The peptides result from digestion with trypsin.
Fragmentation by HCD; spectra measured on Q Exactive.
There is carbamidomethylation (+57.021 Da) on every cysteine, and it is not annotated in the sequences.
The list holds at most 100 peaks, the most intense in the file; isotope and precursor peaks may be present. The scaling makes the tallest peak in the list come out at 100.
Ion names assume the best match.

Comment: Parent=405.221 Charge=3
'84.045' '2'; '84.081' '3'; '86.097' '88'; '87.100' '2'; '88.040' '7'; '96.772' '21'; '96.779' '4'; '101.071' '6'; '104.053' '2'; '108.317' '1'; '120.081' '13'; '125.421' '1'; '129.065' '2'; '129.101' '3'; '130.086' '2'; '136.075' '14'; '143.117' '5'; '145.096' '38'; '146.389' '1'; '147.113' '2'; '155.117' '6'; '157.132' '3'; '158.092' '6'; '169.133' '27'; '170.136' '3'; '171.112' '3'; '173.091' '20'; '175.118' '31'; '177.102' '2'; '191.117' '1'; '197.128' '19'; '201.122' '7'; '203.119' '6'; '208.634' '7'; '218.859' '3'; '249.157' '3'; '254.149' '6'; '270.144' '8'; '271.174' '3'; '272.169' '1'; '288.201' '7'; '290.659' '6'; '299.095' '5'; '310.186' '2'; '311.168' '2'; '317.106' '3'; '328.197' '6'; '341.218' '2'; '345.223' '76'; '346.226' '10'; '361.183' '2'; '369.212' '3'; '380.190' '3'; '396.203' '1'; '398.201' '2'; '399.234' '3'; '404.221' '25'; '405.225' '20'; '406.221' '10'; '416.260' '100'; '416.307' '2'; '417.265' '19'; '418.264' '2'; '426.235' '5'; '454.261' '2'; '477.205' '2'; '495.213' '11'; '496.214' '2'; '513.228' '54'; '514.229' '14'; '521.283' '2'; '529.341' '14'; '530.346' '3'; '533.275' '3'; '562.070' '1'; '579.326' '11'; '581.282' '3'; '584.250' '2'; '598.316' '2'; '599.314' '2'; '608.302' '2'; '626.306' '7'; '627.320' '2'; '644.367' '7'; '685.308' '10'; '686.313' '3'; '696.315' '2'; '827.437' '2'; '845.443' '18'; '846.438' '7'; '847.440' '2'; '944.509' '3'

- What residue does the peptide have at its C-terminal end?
  The residue is arginine (R).

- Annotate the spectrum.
  * 175.118 = y1
* 288.201 = y2
* 345.223 = y3
* 416.260 = y4
* 208.634 = y4^2
* 529.341 = y5
* 644.367 = y6
* 845.443 = y9
* 944.509 = y10
* 521.283 = y11^2
* 173.091 = b2
* 270.144 = b3
* 369.212 = b4
* 426.235 = b5
* 685.308 = b8
* 158.092 = y1-NH3
* 271.174 = y2-NH3
* 328.197 = y3-NH3
* 399.234 = y4-NH3
* 827.437 = y9-H2O
* 145.096 = a2
* 341.218 = a4
* 101.071 = int AG-CO
* 129.065 = int AG
* 143.117 = int GL-CO
* 169.133 = int PV-CO
* 171.112 = int GL
* 197.128 = int PV
* 254.149 = int PVG
* 311.168 = int PVGG
* 317.106 = int GGSD
* 398.201 = int PVGGS
* 513.228 = int PVGGSD
* 86.097 = L/I immonium
* 88.040 = D immonium
* 87.100 = L/I immonium isotope
* 170.136 = int PV-CO isotope
* 346.226 = y3 isotope
* 417.265 = y4 isotope
* 514.229 = int PVGGSD isotope
* 530.346 = y5 isotope
* 686.313 = b8 isotope

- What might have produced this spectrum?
  TAPVGGSDLAGLR (prob. 0.99)

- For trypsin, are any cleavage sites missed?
  Zero.

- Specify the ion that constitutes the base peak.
  That's y4 at m/z 416.260, in other words the last 4 residues (AGLR), charge 1+.

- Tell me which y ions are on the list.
  y1, y2, y3, y4, y5, y6, y9, y10 and y11.

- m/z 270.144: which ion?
  Assignment for m/z 270.144: b3, i.e. the first 3 residues (TAP), charge 1+.